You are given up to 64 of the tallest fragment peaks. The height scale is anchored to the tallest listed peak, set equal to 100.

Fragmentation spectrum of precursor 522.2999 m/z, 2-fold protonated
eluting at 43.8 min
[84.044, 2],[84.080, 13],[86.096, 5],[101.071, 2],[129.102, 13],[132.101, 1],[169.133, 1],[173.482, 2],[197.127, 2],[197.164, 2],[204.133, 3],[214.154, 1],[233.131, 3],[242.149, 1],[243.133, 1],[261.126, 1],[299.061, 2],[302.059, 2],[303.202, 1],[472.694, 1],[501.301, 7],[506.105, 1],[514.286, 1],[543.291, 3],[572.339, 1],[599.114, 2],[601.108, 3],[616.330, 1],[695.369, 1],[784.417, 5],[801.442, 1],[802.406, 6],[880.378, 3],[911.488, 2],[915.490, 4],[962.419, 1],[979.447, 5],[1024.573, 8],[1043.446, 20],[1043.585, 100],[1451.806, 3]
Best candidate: KLWDPTVGK, good
Modifications: none; Calculated mass: 1042.5811 Da; Cleavages seen: 6 of 8; From protein: Peroxisomal targeting signal 2 receptor (PEX7, O00628); Position in protein: 138-146; Organism: Homo sapiens; Measured neutral mass: 1042.585 Da; Order taken from the database: P5-T6, G8-K9
What each peak is:
imm(K-NH3)	84.080
imm(L/I)	86.096
y_1-H2O	129.102
y_2	204.133
y_5-H2O^2	242.149
y_3	303.202
y_5	501.301
b_4	543.291
y_6	616.330
y_7	802.406
y_8	915.490
parent	1043.585

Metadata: The sample under study is from Homo sapiens. Recorded for this sample: run type: fraction series; strain: SK-N-MC expressing HLA-A*02:01; material: cells; health: Ewing sarcoma; treatment: untreated; extract: HLA class I peptides (bb7.2 immunoprecipitation); fraction: 7. Enzyme field: none; sample not digested. These spectra were measured on Orbitrap Fusion.